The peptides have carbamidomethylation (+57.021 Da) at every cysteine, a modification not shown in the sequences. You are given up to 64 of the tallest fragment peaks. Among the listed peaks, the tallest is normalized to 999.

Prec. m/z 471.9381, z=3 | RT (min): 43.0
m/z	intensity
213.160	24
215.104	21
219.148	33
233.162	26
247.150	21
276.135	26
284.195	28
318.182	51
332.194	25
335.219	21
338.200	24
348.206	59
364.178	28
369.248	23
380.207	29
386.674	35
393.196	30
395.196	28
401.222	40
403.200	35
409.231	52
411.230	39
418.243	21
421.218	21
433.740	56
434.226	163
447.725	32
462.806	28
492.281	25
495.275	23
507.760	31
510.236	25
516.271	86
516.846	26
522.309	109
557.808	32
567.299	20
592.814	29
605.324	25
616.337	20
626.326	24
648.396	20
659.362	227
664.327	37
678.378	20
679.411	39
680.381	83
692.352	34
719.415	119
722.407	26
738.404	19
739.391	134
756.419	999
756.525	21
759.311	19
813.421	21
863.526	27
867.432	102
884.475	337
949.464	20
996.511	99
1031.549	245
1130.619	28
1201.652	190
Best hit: VLAVFQPHLFSR
ID confidence: 99%
Elemental formula: C68H104N18O15
Calculated monoisotopic mass: 1412.7929 Da
Intensity explained: 69%
Cleavages seen: 7 of 11
Protein: UDP-N-acetylmuramate--L-alanine ligase (murC, A5FIY4)
Location: 347-358
Organism: Flavobacterium johnsoniae
Ions assigned:
  522.309 y4
  659.362 y5
  756.419 y6
  884.475 y7
  1031.549 y8
  516.271 y8 2+
  1130.619 y9
  1201.652 y10
  401.222 y10 3+
  213.160 b2
  284.195 b3
  739.391 y6-NH3
  867.432 y7-NH3
  433.740 y7-H2O 2+
  434.226 y7-NH3 2+
  507.760 y8-NH3 2+
  592.814 y10-NH3 2+
  738.404 b7-NH3
  276.135 int. FQ
  318.182 int. AVF
  348.206 int. PHL
  495.275 int. PHLF

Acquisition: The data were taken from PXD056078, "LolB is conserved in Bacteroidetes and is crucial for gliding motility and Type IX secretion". Sample species: Flavobacterium johnsoniae. Cleaved with trypsin. Recorded on timsTOF Pro.